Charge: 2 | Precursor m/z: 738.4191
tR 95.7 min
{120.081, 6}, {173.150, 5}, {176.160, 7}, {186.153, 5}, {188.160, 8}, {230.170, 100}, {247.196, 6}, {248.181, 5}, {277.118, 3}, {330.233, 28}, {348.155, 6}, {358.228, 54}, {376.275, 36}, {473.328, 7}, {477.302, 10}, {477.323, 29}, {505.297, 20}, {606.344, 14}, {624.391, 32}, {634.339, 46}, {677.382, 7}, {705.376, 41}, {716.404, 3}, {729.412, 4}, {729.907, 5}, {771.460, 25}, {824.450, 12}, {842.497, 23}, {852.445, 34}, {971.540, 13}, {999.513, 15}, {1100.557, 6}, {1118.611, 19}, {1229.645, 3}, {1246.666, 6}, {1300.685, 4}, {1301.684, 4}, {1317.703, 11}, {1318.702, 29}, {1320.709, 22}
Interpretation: (+229.16)-QFEAFFTK(+229.16) - confident
Mods: a TMT 6/10/11-plex tag on the N-terminus and a TMT 6/10/11-plex tag on K8
Theoretical neutral mass: 1474.8226 Da
Mass error: +0.7 ppm
Backbone bonds with an ion: 7 of 7
Protein's organism: Drosophila melanogaster
Peak identities:
376.275: y1+
477.323: y2+
624.391: y3+
771.460: y4+
842.497: y5+
971.540: y6+
1118.611: y7+
358.228: b1+
505.297: b2+
634.339: b3+
705.376: b4+
852.445: b5+
999.513: b6+
1100.557: b7+
330.233: a1+
477.302: a2+
606.344: a3+
677.382: a4+
824.450: a5+
729.412: parent-H2O++
729.907: parent-NH3++
277.118: internal-FE
348.155: internal-FEA
120.081: F immonium
230.170: intact tag

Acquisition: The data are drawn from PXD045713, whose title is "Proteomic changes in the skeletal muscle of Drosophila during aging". Derived from Drosophila melanogaster. Experimental condition: run type: fraction series; strain: w1118; material: thorax (skeletal muscle), male; mixed conditions: age 1 week and 8 weeks; fraction: 8. Peptides were generated by digestion with trypsin. The fragmentation method was HCD, and the measurements were made on Orbitrap Fusion.